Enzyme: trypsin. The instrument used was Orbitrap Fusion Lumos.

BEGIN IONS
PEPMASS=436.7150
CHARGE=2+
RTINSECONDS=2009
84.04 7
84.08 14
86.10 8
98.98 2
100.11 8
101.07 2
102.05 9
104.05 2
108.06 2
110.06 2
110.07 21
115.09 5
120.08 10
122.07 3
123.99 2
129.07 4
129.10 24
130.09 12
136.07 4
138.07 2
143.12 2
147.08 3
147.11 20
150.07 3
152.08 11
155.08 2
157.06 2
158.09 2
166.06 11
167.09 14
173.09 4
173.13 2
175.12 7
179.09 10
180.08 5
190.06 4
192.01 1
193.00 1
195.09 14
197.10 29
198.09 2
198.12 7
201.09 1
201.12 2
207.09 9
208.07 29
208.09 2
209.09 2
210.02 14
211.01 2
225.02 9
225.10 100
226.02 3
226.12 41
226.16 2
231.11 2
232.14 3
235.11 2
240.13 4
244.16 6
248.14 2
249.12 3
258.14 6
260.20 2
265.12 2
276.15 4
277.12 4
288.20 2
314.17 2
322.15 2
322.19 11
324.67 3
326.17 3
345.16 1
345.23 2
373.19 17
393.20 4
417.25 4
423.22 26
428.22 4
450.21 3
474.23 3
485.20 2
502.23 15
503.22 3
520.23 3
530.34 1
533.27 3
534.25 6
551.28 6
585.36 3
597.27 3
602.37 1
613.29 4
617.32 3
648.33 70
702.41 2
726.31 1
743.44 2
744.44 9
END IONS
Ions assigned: [(147.11, "y1"), (551.28, "y4"), (648.33, "y5"), (324.67, "y5^2"), (393.20, "y6^2"), (225.10, "b2"), (322.15, "b3"), (726.31, "b6"), (129.10, "y1-H2O"), (130.09, "y1-NH3"), (258.14, "y2-NH3"), (533.27, "y4-H2O"), (534.25, "y4-NH3"), (207.09, "b2-H2O"), (197.10, "a2"), (502.23, "PEFQ internal"), (84.04, "immonium E-H2O"), (84.08, "immonium K-NH3"), (101.07, "immonium Q"), (102.05, "immonium E"), (110.07, "immonium H"), (120.08, "immonium F")]
First choice: SHPEFQK
Conf.: moderate, 65%